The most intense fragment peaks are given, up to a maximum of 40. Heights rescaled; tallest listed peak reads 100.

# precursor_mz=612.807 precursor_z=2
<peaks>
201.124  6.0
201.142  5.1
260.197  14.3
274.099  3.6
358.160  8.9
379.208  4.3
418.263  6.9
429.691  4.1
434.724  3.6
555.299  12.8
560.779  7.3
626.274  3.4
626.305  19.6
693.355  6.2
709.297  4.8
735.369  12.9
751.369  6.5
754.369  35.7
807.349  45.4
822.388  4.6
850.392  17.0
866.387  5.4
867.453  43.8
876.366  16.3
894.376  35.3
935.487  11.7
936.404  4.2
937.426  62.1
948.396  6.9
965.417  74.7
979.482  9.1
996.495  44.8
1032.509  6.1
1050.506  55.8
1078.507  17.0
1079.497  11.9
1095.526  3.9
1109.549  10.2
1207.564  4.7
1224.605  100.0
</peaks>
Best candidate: DLELQADSAIK plus a sodium ion in place of a proton (+21.982 Da), site not determined (confidence 0.90)
Source protein: Myosin-11 (Myh11, O08638)
Species: Mus musculus
Matched peaks:
- y2, 260.197
- y4, 418.263
- y6, 626.305
- y7, 754.369
- y8, 867.453
- y9, 996.495
- y10(2+), 555.299
- b3, 358.160
- b7, 807.349
- b8, 894.376
- b9, 965.417
- b10, 1078.507
- b8-H2O, 876.366
- b9-NH3, 948.396
- a2, 201.124
- a8, 866.387
- a9, 937.426
- a10, 1050.506
- parent, 1224.605

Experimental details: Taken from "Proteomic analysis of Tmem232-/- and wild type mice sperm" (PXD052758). The biological source of the sample is Mus musculus. Conditions of this sample: material: sperm from caudal epididymis; time: 8 weeks old; multiplexed genotypes: Tmem232 knockout and wild type. Proteins were proteolysed with trypsin. Recorded on timsTOF Pro. Note that fragments of known charge are reported as if singly charged.